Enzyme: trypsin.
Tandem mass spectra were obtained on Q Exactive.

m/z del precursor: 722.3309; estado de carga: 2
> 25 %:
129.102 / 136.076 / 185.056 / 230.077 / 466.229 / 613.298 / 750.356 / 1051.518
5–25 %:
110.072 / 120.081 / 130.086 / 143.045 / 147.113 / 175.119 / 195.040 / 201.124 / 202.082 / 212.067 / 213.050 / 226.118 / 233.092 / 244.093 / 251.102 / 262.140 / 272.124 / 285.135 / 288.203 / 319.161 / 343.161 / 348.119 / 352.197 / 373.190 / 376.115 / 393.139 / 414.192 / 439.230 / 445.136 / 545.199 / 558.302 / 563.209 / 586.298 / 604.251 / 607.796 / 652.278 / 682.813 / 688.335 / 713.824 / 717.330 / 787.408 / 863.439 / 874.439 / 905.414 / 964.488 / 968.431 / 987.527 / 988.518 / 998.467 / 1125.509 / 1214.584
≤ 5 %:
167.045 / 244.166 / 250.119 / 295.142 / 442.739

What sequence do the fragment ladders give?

The uncharged mass of the precursor at m/z 722.3309 (2+) is 1442.647 Da.

y ladder from the C-terminus, baseline water + proton = 19.018:
y1 147.113: +128.095 = K
y2 262.140: +115.027 = D
y3 319.161: +57.021 = G
y4 466.229: +147.068 = F
y5 613.298: +147.069 = F
y6 750.356: +137.058 = H
y7 863.439: +113.083 = L/I
y8 964.488: +101.049 = T
y9 1051.518: +87.030 = S
y10 1214.584: +163.066 = Y
How far from the last y ion to MH+? 229.07 = possibly D + N (order not shown)

b ladder from the N-terminus, baseline proton = 1.007:
b2 230.077: +229.070 = possibly D + N (order not shown)
b3 393.139: +163.062 = Y
b ion 1125.509: +732.370 = an open gap
From the end of the b ladder to the whole peptide (MH+, less water): 300.13 = possibly H + Y, or N + W (order not shown)

That gives <gap 229.070>YSTLHFFGDK; these steps do not settle the rest. Read L as L or I.

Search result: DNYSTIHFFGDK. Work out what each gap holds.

DN accounts for the 229.070 gap (calc. 229.070).
Peptide mass: 1442.647 Da (calculated).

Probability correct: 99%
Matched peaks: H immonium at 110.072, F immonium at 120.081, y1-18 at 129.102, y1-17 at 130.086, Y immonium at 136.076, y1 at 147.113, a2 at 202.082, b2-18 at 212.067, b2-17 at 213.050, b2 at 230.077, int. YS-18 at 233.092, int. YS at 251.102, y2 at 262.140, int. HF at 285.135, int. FF at 295.142, y3 at 319.161, int. TIH at 352.197, b3-17 at 376.115, b3 at 393.139, int. STIH at 439.230, y4 at 466.229, b5-18 at 563.209, y10^2 at 607.796, y5 at 613.298, p-17^2 at 713.824, y6 at 750.356, y7 at 863.439, y8 at 964.488, y9 at 1051.518, b9 at 1125.509, y10 at 1214.584